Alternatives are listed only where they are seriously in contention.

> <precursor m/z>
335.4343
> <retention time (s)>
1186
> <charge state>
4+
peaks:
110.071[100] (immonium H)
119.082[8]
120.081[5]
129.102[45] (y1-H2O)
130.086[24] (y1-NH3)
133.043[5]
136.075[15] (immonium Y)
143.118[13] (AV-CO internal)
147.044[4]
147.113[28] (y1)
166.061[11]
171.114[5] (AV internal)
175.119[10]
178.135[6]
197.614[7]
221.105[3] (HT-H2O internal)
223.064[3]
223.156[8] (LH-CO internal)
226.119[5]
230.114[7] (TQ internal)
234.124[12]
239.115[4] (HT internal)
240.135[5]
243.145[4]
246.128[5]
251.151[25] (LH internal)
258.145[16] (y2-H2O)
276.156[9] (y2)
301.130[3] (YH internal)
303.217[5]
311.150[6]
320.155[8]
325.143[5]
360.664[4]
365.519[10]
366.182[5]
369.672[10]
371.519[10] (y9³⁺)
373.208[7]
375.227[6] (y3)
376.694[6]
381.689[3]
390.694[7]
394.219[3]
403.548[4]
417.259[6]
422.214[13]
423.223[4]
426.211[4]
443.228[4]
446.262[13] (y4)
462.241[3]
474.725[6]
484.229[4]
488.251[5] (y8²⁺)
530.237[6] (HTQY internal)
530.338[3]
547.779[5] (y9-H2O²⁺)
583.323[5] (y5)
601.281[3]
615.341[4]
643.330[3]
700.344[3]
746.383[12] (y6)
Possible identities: {"LLHTQYHAVEK": "high, 99%"}
Calculated monoisotopic mass: 1337.7092 Da
Error: -0.8 ppm
Matched intensity: 61%
Bonds covered: 8 of 10
Protein match: Cytosolic iron-sulfur assembly component 3 (CIAO3, Q9H6Q4)
Location: 457-467
Neutral mass: 1337.708 Da

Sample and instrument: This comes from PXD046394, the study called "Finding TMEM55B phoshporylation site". Sample species: Homo sapiens. Sample conditions: strain: U2OS; material: cells; genotype: TMEM55B wild type-GFP expression (adenovirus); treatment: sodium arsenite; dose: 300 µM; time: 2 h; extract: GFP pull-down, gel band, chymotrypsin digest. Precursors were fragmented using HCD; instrument: Orbitrap Fusion Lumos.